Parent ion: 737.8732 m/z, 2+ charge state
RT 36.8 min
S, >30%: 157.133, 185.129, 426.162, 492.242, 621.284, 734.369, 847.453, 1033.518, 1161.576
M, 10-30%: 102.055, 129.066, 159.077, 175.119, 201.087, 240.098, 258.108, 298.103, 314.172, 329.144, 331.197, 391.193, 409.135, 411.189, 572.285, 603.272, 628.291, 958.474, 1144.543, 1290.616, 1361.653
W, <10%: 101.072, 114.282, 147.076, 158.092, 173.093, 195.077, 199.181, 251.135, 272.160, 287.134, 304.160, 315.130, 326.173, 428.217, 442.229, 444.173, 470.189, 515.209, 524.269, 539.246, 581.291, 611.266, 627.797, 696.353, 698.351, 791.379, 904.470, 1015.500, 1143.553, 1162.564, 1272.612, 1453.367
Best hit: LAEQE(cam)LIETSER
Chance of being right: 90%
Close rivals: none close
Modified residues: carbamidomethylation on E5; Molecular formula: C61H103N17O25; Precursor error: +0.5 ppm; Matched intensity: 85%; Backbone bonds with an ion: 11 of 11; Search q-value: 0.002; Measured neutral mass: 1473.732 Da
Annotated peaks:
101.072  immonium Q
102.055  immonium E
157.133  a2
158.092  y1-NH3
173.093  internal-AE-CO
175.119  y1
185.129  b2
201.087  internal-AE
240.098  internal-EQ-H2O
258.108  internal-EQ
287.134  y2-NH3
304.160  y2
314.172  b3
315.130  internal-QE(cam)
329.144  internal-AEQ
391.193  y3
426.162  internal-EQE(cam)-H2O
428.217  internal-QE(cam)L
442.229  b4
444.173  internal-EQE(cam)
492.242  y4
515.209  internal-AEQE(cam)
572.285  y9-H2O^2
581.291  y9^2
603.272  y5-H2O
611.266  b5-NH3
621.284  y5
628.291  b5
734.369  y6
847.453  y7
1015.500  y8-H2O
1033.518  y8
1144.543  y9-NH3
1161.576  y9
1272.612  y10-H2O
1290.616  y10
1361.653  y11

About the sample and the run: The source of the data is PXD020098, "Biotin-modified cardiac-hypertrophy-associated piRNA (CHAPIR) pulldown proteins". Source species: Mus musculus. Recorded for this sample: material: cardiomyocytes; treatment: biotinylated CHAPIR piRNA pull-down; time: 48 h after transfection; extract: streptavidin bead pull-down, whole gel lane. The protein sample was treated with trypsin for digestion. Spectra from Q Exactive.